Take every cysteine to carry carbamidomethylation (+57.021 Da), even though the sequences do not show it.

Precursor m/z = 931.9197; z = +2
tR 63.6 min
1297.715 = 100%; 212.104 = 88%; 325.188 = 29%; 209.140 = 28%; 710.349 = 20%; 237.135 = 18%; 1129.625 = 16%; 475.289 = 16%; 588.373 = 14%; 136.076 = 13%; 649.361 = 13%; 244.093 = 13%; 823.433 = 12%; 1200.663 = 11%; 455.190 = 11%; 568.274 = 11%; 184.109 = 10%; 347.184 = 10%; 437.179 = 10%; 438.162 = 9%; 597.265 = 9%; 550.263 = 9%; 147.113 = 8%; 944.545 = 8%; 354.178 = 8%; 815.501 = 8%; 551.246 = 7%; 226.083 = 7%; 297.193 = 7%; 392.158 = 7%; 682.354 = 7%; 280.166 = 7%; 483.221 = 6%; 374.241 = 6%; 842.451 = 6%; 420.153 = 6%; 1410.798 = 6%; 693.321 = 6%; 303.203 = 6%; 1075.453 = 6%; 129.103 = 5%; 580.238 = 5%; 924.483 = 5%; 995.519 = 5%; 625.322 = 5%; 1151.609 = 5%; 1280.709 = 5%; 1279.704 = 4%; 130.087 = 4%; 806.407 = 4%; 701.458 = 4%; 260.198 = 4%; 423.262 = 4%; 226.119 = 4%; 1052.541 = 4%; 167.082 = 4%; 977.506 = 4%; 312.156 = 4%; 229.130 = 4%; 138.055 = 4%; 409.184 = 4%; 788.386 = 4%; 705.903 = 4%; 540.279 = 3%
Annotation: y1 at 147.113, y2 at 260.198, y3 at 423.262, y5 at 625.322, y6 at 788.386, b2 at 237.135, b9 at 1075.453, y1-18 at 129.103, y1-17 at 130.087, b3-18 at 347.184, a2 at 209.140, Y immonium at 136.076
Candidates, best first:
1) HVQSMYEEAYSDYLK (confidence 0.90)
Modified residues: none | Calculated mass: 1861.8193 Da | Precursor error: +3.0 ppm | Intensity explained: 16% | Bonds covered: 6 of 14 | Neutral mass: 1861.825 Da | Order not fixed by the main ion series: H1-V2, Q3-A9, S11-D12

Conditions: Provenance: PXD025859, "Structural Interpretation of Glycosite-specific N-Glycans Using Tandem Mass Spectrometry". The protease used was trypsin. Fragmentation was carried out by HCD, with Orbitrap Fusion Lumos as the instrument.